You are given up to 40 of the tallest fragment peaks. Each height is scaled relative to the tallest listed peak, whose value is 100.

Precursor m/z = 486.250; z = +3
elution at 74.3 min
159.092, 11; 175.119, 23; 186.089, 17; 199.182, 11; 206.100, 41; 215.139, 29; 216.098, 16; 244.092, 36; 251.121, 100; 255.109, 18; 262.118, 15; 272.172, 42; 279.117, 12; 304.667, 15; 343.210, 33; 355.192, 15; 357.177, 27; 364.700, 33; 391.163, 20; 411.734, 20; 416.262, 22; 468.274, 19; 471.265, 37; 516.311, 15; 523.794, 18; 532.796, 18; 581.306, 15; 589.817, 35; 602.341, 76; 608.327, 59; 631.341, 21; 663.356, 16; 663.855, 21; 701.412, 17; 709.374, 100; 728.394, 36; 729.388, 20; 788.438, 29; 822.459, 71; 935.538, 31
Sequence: MFNELLTHQAPR
ID confidence: secure, 99%
Calculated mass: 1455.7293 Da | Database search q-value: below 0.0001 | Protein match: Hematopoietic prostaglandin D synthase (Hpgds, Q9JHF7) | Position in protein: 115-126 | Organism: Mus musculus | Measured neutral mass: 1455.728 Da
Fragment ions: 175.119 y1, 215.139 internal LT, 216.098 internal NE-CO, 244.092 internal NE, 251.121 a2, 262.118 internal FN, 272.172 y2, 279.117 b2, 304.667 y5++, 343.210 y3, 355.192 y6++, 357.177 internal NEL, 391.163 internal FNE, 411.734 y7++, 468.274 y8++, 471.265 y4, 523.794 y9-H2O++, 532.796 y9++, 581.306 y10-NH3++, 589.817 y10++, 608.327 y5, 663.356 y11++, 663.855 y11++ iso1, 709.374 y6, 822.459 y7, 935.538 y8

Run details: The sample under study is from Mus musculus. Proteolytic enzyme: trypsin. Peptides were fragmented with HCD and the spectra were recorded on Orbitrap Exploris 480.